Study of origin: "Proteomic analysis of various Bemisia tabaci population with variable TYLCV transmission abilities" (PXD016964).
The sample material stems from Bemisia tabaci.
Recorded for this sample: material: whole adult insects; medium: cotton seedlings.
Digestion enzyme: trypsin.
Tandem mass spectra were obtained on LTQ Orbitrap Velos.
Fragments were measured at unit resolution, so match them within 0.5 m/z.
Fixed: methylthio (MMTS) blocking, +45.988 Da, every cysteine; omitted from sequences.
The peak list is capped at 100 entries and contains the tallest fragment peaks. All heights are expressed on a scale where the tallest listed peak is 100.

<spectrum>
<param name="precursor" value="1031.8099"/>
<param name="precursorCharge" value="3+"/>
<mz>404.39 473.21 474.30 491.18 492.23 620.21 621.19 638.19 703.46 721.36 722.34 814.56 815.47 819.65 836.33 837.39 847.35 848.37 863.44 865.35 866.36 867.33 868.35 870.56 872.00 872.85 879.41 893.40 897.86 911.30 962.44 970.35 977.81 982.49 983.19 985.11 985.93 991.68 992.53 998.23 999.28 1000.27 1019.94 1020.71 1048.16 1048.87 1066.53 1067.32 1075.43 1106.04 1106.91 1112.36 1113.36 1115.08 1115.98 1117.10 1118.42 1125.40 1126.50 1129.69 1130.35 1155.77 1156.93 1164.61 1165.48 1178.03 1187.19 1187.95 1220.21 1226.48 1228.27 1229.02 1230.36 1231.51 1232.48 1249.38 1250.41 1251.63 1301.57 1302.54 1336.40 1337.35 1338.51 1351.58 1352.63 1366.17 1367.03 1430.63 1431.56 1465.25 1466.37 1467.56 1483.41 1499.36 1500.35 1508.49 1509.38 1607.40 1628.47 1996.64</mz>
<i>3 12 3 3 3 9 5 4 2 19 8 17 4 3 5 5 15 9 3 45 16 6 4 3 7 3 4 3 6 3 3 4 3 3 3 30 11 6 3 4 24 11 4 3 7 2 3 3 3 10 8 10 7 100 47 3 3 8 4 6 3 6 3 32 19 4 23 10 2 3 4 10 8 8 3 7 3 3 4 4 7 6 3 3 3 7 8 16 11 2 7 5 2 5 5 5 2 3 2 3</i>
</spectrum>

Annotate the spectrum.
  721.36 y7
  836.33 y8
  999.28 y9
  1112.36 y10
  1249.38 y11
  814.56 y14++
  872.00 y15++
  985.11 y17++
  1066.53 y18++
  1115.08 y19++
  1164.61 y20++
  1229.02 y21++
  491.18 b4
  638.19 b5
  865.35 b7
  962.44 b8
  1125.40 b9
  1351.58 b11
  879.41 b14++
  1048.16 b17++
  1129.69 b18++
  1187.19 b19++
  1301.57 b22++
  1366.17 b23++
  1430.63 b24++
  1106.04 y19-H2O++
  620.21 b5-H2O
  847.35 b7-H2O
  722.34 y7 isotope
  848.37 b7-H2O isotope
  866.36 b7 isotope
  1000.27 y9 isotope
  1113.36 y10 isotope
  1126.50 b9 isotope
  1250.41 y11 isotope
  1352.63 b11 isotope

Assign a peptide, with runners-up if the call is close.
(-17.03)-QYESFKVPYPEDKYSHIYDSAAEESK, 99%

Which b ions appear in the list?
b4, b5, b7, b8, b9, b11, b14, b17, b18, b19, b22, b23 and b24.

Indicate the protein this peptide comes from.
ATP synthase subunit d, mitochondrial (BEMITA_LOCUS1298, A0A9N9ZY25), residues 72 to 97.